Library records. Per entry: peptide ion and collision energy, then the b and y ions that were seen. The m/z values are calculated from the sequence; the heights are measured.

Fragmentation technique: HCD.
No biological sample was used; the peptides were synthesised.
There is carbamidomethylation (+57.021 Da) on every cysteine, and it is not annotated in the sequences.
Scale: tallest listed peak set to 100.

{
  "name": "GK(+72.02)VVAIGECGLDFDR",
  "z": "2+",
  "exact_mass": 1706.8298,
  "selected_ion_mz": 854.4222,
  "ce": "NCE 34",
  "peaks": [[175.119, 59, "y1"], [258.145, 100, "b2"], [290.146, 3, "y2"], [357.213, 42, "b3"], [437.214, 30, "y3"], [456.282, 8, "b4"], [527.319, 6, "b5"], [552.241, 6, "y4"], [722.347, 8, "y6"], [1068.442, 6, "y9"]]
}

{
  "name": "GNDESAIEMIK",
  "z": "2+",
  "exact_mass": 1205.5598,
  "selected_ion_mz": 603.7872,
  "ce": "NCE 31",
  "peaks": [[147.113, 100, "y1"], [172.072, 27, "b2"], [260.197, 71, "y2"], [287.099, 16, "b3"], [518.255, 2, "y9++"], [520.280, 20, "y4"], [574.210, 1, "b6"], [633.364, 22, "y5"], [687.294, 2, "b7"], [704.401, 14, "y6"], [791.433, 28, "y7"], [920.476, 13, "y8"], [1035.503, 16, "y9"]]
}

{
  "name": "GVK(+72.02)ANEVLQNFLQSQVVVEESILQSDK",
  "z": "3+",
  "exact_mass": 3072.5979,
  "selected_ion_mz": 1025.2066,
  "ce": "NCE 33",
  "peaks": [[147.113, 8, "y1"], [157.097, 100, "b2"], [262.140, 2, "y2"], [349.172, 6, "y3"], [357.213, 10, "b3"], [385.706, 1, "b7++"], [428.250, 4, "b4"], [477.230, 5, "y4"], [542.293, 7, "b5"], [590.314, 8, "y5"], [636.833, 2, "b11++"], [671.336, 4, "b6"], [703.398, 4, "y6"], [757.404, 13, "b13++"], [790.430, 5, "y7"], [919.473, 5, "y8"], [1011.547, 2, "b9"], [1048.516, 8, "y9"], [1147.584, 14, "y10"], [1246.652, 12, "y11"], [1272.658, 3, "b11"], [1345.721, 4, "y12"], [1560.812, 3, "y14"]]
}

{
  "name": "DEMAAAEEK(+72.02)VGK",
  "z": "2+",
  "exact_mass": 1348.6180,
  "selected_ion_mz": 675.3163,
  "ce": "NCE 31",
  "peaks": [[147.113, 37, "y1"], [204.134, 17, "y2"], [245.077, 100, "b2"], [303.203, 16, "y3"], [376.117, 40, "b3"], [381.206, 3, "y6++"], [447.154, 14, "b4"], [503.319, 9, "y4"], [518.192, 1, "b5"], [553.282, 4, "y10++"], [589.229, 5, "b6"], [602.264, 2, "b11++"], [617.803, 5, "y11++"], [632.361, 18, "y5"], [718.271, 1, "b7"], [761.404, 18, "y6"], [832.441, 41, "y7"], [903.478, 39, "y8"], [974.515, 54, "y9"], [1105.556, 13, "y10"]]
}

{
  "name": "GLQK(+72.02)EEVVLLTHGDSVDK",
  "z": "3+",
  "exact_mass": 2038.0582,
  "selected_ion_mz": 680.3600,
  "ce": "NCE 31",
  "peaks": [[147.113, 100, "y1"], [171.113, 44, "b2"], [262.140, 51, "y2"], [282.137, 1, "y5++"], [299.171, 28, "b3"], [379.177, 5, "y7++"], [429.701, 12, "y8++"], [448.240, 12, "y4"], [499.287, 46, "b4"], [542.785, 7, "y10++"], [563.267, 6, "y5"], [591.342, 4, "b10++"], [592.320, 15, "y11++"], [620.289, 41, "y6"], [628.330, 9, "b5"], [641.854, 4, "y12++"], [641.866, 4, "b11++"], [706.375, 12, "y13++"], [757.348, 36, "y7"], [770.896, 20, "y14++"], [856.441, 11, "b7"], [858.395, 24, "y8"], [870.954, 13, "y15++"], [934.984, 7, "y16++"], [946.984, 2, "b17++"], [971.479, 31, "y9"], [991.526, 1, "y17++"], [1068.594, 2, "b9"], [1084.563, 19, "y10"], [1183.632, 22, "y11"], [1282.700, 1, "y12"], [1411.743, 2, "y13"], [1540.785, 7, "y14"]]
}

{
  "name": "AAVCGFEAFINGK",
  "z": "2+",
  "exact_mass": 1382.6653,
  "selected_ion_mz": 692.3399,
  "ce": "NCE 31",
  "peaks": [[143.081, 61, "b2"], [147.113, 19, "y1"], [204.134, 37, "y2"], [242.150, 64, "b3"], [318.177, 94, "y3"], [325.187, 2, "y6++"], [402.181, 10, "b4"], [431.261, 75, "y4"], [459.202, 3, "b5"], [463.243, 1, "y8++"], [571.769, 26, "y10++"], [578.330, 42, "y5"], [606.270, 1, "b6"], [621.303, 10, "y11++"], [649.367, 74, "y6"], [735.313, 2, "b7"], [778.409, 64, "y7"], [806.350, 6, "b8"], [925.478, 37, "y8"], [982.499, 100, "y9"], [1066.503, 1, "b10"], [1142.530, 62, "y10"], [1180.546, 1, "b11"], [1241.598, 13, "y11"], [1312.635, 1, "y12"]]
}

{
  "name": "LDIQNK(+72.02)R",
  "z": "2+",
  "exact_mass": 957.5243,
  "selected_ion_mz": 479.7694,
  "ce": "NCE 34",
  "peaks": [[175.119, 30, "y1"], [229.118, 30, "b2"], [309.172, 2, "y4++"], [342.202, 3, "b3"], [365.714, 4, "y5++"], [375.235, 8, "y2"], [489.278, 52, "y3"], [617.337, 86, "y4"], [730.421, 100, "y5"], [845.448, 72, "y6"]]
}

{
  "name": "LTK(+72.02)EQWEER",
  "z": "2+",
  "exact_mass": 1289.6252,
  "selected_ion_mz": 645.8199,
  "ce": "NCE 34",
  "peaks": [[175.119, 43, "y1"], [215.139, 17, "b2"], [304.162, 27, "y2"], [415.255, 6, "b3"], [433.204, 19, "y3"], [538.754, 9, "y7++"], [544.298, 4, "b4"], [589.278, 7, "y8++"], [619.283, 35, "y4"], [747.342, 53, "y5"], [876.385, 100, "y6"], [1076.501, 77, "y7"], [1177.548, 24, "y8"]]
}

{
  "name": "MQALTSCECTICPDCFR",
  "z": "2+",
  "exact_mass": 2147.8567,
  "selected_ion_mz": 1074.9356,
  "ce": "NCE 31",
  "peaks": [[175.119, 13, "y1"], [260.106, 50, "b2"], [322.187, 5, "y2"], [331.143, 100, "b3"], [444.228, 14, "b4"], [482.218, 21, "y3"], [545.275, 11, "b5"], [597.245, 9, "y4"], [632.307, 8, "b6"], [694.298, 75, "y5"], [853.326, 4, "y13++"], [854.328, 82, "y6"], [921.380, 3, "b8"], [967.412, 21, "y7"], [1068.460, 8, "y8"], [1228.491, 32, "y9"], [1357.533, 20, "y10"], [1517.564, 16, "y11"], [1604.596, 21, "y12"], [1705.644, 28, "y13"], [1818.728, 5, "y14"], [1889.765, 2, "y15"]]
}

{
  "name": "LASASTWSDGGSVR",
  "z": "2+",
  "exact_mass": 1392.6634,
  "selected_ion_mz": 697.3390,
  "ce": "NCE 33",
  "peaks": [[175.119, 17, "y1"], [185.128, 49, "b2"], [272.160, 27, "b3"], [274.187, 4, "y2"], [343.198, 5, "b4"], [361.219, 2, "y3"], [418.241, 4, "y4"], [432.204, 4, "y8++"], [475.262, 68, "y5"], [590.289, 24, "y6"], [677.321, 94, "y7"], [863.401, 98, "y8"], [964.448, 69, "y9"], [1033.458, 8, "b11"], [1051.480, 100, "y10"], [1122.517, 31, "y11"], [1209.549, 62, "y12"], [1280.587, 14, "y13"]]
}

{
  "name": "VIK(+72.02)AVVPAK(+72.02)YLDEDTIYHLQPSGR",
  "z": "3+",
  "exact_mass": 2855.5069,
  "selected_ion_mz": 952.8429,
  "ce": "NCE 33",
  "peaks": [[175.119, 5, "y1"], [213.160, 11, "b2"], [232.140, 5, "y2"], [319.172, 4, "y3"], [329.188, 1, "y6++"], [397.717, 1, "y7++"], [413.276, 66, "b3"], [416.225, 100, "y4"], [484.313, 50, "b4"], [544.284, 35, "y5"], [583.381, 29, "b5"], [586.315, 2, "y10++"], [643.828, 1, "y11++"], [657.368, 28, "y6"], [682.450, 7, "b6"], [708.349, 2, "y12++"], [765.863, 2, "y13++"], [794.427, 42, "y7"], [822.405, 4, "y14++"], [903.936, 9, "y15++"], [957.490, 45, "y8"], [1003.995, 9, "y16++"], [1039.513, 5, "y17++"], [1070.574, 10, "y9"], [1088.039, 70, "y18++"], [1137.574, 22, "y19++"], [1171.622, 27, "y10"], [1187.108, 3, "y20++"], [1222.626, 4, "y21++"], [1286.649, 16, "y11"], [1415.691, 22, "y12"], [1530.718, 34, "y13"], [1643.802, 27, "y14"], [1806.866, 20, "y15"]]
}

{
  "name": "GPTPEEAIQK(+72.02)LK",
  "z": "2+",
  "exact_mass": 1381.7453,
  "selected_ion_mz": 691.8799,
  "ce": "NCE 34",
  "peaks": [[147.113, 16, "y1"], [155.081, 50, "b2"], [256.129, 31, "b3"], [260.197, 8, "y2"], [460.313, 20, "y3"], [482.225, 1, "b5"], [564.319, 57, "y9++"], [588.372, 25, "y4"], [614.843, 1, "y10++"], [701.456, 20, "y5"], [772.493, 30, "y6"], [795.388, 1, "b8"], [901.535, 49, "y7"], [1030.578, 33, "y8"], [1127.631, 100, "y9"], [1228.678, 15, "y10"]]
}